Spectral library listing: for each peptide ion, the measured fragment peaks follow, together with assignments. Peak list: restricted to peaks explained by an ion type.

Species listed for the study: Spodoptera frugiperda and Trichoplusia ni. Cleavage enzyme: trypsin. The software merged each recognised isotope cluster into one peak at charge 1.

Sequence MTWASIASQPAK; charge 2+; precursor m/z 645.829
moz 129.102; i 51; ann y1-H2O+
moz 130.087; i 19; ann y1-NH3+
moz 147.113; i 37; ann y1+
moz 159.092; i 100; ann imm(W)
moz 200.140; i 17; ann y2-H2O+
moz 201.123; i 14; ann y2-NH3+
moz 205.100; i 18; ann a2+
moz 215.085; i 7; ann b2-H2O+
moz 218.150; i 9; ann y2+
moz 233.096; i 11; ann b2+
moz 315.203; i 74; ann y3+
moz 345.159; i 10; ann int(WAS)
moz 401.165; i 20; ann b3-H2O+
moz 426.239; i 10; ann y4-NH3+
moz 530.296; i 13; ann y5+
moz 601.333; i 25; ann y6+
moz 714.416; i 12; ann y7+
moz 801.448; i 34; ann y8+
moz 872.486; i 30; ann y9+
moz 1058.572; i 8; ann y10+
Est. probability: 99%

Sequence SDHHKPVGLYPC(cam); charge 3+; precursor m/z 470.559
moz 110.072; i 69; ann imm(H)
moz 133.043; i 19; ann imm(C(cam))
moz 136.076; i 73; ann imm(Y)
moz 179.048; i 91; ann y1+
moz 254.150; i 8; ann int(PVG)
moz 276.101; i 100; ann y2+
moz 322.114; i 13; ann b3-H2O+
moz 340.125; i 17; ann b3+
moz 449.189; i 10; ann a4+
moz 477.183; i 15; ann b4+
moz 943.511; i 21; ann a9+
moz 953.495; i 7; ann b9-H2O+
moz 971.505; i 37; ann b9+
moz 1106.574; i 16; ann a10+
moz 1134.567; i 13; ann b10+
Est. probability: 99%

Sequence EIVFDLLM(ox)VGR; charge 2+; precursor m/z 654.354
moz 120.081; i 76; ann imm(F)
moz 158.092; i 6; ann y1-NH3+
moz 175.119; i 30; ann y1+
moz 215.139; i 100; ann a2+
moz 225.123; i 12; ann b2-H2O+
moz 232.140; i 11; ann y2+
moz 243.134; i 47; ann b2+
moz 324.192; i 9; ann b3-H2O+
moz 331.208; i 9; ann y3+
moz 342.201; i 9; ann b3+
moz 362.170; i 16; ann int(VFD)
moz 376.186; i 5; ann int(FDL)
moz 414.245; i 8; ann y4-CH4SO+
moz 478.244; i 9; ann y4+
moz 527.330; i 16; ann y5-CH4SO+
moz 591.332; i 13; ann y5+
moz 640.413; i 29; ann y6-CH4SO+
moz 704.408; i 19; ann y6+
moz 755.441; i 37; ann y7-CH4SO+
moz 819.437; i 29; ann y7+
moz 902.508; i 56; ann y8-CH4SO+
moz 948.496; i 15; ann y8-H2O+
moz 966.509; i 25; ann y8+
moz 1001.579; i 35; ann y9-CH4SO+
moz 1065.580; i 12; ann y9+
Est. probability: 99%

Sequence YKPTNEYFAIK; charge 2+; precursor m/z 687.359
moz 120.081; i 4; ann imm(F)
moz 129.102; i 100; ann y1-H2O+
moz 130.086; i 7; ann y1-NH3+
moz 136.076; i 13; ann imm(Y)
moz 147.113; i 14; ann y1+
moz 260.197; i 5; ann y2+
moz 275.139; i 3; ann b2-NH3+
moz 292.165; i 5; ann b2+
moz 313.150; i 3; ann int(PTN)
moz 331.234; i 2; ann y3+
moz 382.179; i 2; ann int(YFA)
moz 407.156; i 2; ann int(NEY)
moz 442.193; i 8; ann int(PTNE)
moz 478.303; i 5; ann y4+
moz 605.252; i 4; ann int(PTNEY)
moz 641.367; i 3; ann y5+
moz 752.320; i 3; ann int(PTNEYF)
moz 884.451; i 5; ann y7+
moz 985.498; i 5; ann y8+
moz 1082.553; i 21; ann y9+
Est. probability: 99%